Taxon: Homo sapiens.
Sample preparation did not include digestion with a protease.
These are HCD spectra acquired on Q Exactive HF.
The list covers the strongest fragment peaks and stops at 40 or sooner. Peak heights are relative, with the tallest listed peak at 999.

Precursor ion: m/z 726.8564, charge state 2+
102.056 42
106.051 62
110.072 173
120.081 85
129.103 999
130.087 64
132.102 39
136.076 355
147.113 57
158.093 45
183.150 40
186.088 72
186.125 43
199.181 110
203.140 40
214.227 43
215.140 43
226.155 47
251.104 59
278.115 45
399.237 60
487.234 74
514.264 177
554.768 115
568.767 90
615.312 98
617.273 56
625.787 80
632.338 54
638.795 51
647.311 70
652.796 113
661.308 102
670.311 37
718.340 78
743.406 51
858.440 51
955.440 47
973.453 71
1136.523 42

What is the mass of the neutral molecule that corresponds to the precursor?
The m/z less the proton mass (1.00728), all multiplied by 2, is 1451.698 Da.

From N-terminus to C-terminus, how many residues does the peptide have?
12 residues.

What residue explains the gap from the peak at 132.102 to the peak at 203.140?
The distance between the peaks is 71.038, which fits the residue mass of alanine (A), 71.037.

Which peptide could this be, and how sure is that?
REIDTKDDYNAL, 99%

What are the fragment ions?
* 132.102 = y1+
* 203.140 = y2+
* 399.237 = b3+
* 514.264 = b4+
* 615.312 = b5+
* 743.406 = b6+
* 858.440 = b7+
* 973.453 = b8+
* 487.234 = b8++
* 1136.523 = b9+
* 568.767 = b9++
* 625.787 = b10++
* 661.308 = b11++
* 617.273 = b10-NH3++
* 652.796 = b11-NH3++
* 718.340 = p-NH3++
* 158.093 = internal NA-CO
* 186.088 = internal NA
* 278.115 = internal YN
* 102.056 = E immonium
* 136.076 = Y immonium

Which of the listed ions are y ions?
y1 and y2.

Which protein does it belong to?
Interleukin-17 receptor B (IL17RB, Q9NRM6), residues 449 to 460.

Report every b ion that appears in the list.
b3, b4, b5, b6, b7, b8, b9, b10 and b11.